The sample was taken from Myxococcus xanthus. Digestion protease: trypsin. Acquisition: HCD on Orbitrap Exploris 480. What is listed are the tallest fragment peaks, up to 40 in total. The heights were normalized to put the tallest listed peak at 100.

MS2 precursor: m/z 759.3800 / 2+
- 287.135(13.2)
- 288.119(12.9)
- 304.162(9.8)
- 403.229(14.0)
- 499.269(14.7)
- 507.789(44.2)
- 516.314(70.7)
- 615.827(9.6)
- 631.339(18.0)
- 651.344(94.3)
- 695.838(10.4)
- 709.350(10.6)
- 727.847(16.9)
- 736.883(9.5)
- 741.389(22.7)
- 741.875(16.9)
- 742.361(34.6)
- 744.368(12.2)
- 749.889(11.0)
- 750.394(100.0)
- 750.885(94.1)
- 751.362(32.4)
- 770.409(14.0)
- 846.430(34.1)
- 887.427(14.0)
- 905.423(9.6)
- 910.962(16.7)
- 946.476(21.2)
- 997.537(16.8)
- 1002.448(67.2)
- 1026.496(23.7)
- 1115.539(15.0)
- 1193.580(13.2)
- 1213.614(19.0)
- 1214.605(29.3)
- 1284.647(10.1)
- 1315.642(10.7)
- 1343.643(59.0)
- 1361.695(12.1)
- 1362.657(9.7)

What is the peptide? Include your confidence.
SEASENIRDIVER
Estimated probability: 99%
Also possible: none

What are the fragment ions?
287.135: y2-NH3, 288.119: b3, 304.162: y2, 403.229: y3, 499.269: y8-NH3(2+), 507.789: y8(2+), 516.314: y4, 615.827: y10(2+), 631.339: y5, 651.344: y11(2+), 770.409: y6-NH3, 887.427: b8, 997.537: y8-NH3, 1002.448: b9, 1115.539: b10, 1213.614: y10-NH3, 1214.605: b11, 1284.647: y11-NH3, 1315.642: a12, 1343.643: b12

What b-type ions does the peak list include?
b3, b8, b9, b10, b11 and b12.